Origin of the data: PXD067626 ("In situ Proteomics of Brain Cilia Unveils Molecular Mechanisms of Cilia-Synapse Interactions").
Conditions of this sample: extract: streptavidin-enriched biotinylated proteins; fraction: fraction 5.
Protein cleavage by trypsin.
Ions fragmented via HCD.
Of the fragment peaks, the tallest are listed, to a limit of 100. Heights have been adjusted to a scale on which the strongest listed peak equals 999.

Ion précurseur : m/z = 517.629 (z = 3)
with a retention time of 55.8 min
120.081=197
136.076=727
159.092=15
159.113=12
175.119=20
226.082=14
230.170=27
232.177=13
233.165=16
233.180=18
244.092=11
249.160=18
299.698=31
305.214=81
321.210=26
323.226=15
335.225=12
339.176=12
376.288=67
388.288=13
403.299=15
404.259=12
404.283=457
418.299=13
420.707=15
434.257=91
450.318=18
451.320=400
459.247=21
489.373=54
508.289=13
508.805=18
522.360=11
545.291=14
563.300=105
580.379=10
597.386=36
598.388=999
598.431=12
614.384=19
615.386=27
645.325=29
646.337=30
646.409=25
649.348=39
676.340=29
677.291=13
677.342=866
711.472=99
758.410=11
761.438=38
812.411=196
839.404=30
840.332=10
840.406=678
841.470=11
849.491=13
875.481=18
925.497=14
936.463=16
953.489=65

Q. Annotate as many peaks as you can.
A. 451.320 is y1 +K(+304.21); 598.388 is y2 +F; 299.698 is y2++; 711.472 is y3 +I; 434.257 is b1 +(+304.21)-E; 563.300 is b2 +E; 677.342 is b3 +N; 840.406 is b4 +Y; 953.489 is b5 +I; 580.379 is y2-H2O; 545.291 is b2-H2O; 936.463 is b5-NH3; 649.348 is a3; 812.411 is a4; 925.497 is a5; 226.082 is int(EN-H2O); 244.092 is int(EN); 120.081 is immonium F; 136.076 is immonium Y; 305.214 is whole tag

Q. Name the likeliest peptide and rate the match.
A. (+304.21)-EENYIFK(+304.21) - firm, 99%

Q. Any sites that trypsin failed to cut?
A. Zero missed sites.

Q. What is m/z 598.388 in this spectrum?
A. Peak at m/z 598.388, assigned y2: the last 2 residues (FK), charge 1+.

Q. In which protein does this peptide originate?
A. Methionine--tRNA ligase, mitochondrial (Mars2, Q499X9), residues 201 to 207.